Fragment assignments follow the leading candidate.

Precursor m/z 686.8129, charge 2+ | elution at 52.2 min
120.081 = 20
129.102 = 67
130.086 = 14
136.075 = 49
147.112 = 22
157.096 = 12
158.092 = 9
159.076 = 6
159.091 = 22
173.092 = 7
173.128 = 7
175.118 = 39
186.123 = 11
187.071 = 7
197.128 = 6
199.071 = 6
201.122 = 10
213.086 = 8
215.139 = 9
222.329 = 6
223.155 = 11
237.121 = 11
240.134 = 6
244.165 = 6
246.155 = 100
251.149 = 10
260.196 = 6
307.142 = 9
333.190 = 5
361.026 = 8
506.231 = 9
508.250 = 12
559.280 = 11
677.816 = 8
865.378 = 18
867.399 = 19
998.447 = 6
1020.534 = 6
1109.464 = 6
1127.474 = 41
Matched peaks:
mz,ion
120.081,imm. F
136.075,imm. Y
158.092,y1-17
159.076,a2
175.118,y1
187.071,b2
246.155,y2
506.231,b4
508.250,y4
677.816,p-18^2
865.378,b7
867.399,y7
1109.464,b9-18
1127.474,b9
Rank 1: EGYRPFDFDAR
Posterior probability: 99%
Modifications: none
Formula: C62H85N17O19
Monoisotopic mass: 1371.6208 Da
Error: -6.9 ppm
Intensity explained: 53%
Backbone bonds with an ion: 5 of 10
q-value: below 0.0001
Protein: L-2-hydroxyglutarate dehydrogenase, mitochondrial (L2hgdh, Q91YP0)
Protein positions: 337-347
Order not shown by the fragments: E1-G2, Y3-R4, P5-D7, F8-D9

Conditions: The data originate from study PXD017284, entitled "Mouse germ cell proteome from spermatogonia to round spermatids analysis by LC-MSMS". The sample was obtained from Mus musculus. Recorded for this sample: material: male germ cells; fraction: fraction 1. The protease used was trypsin. The measurements used Q Exactive HF as the mass spectrometer and HCD for fragmentation.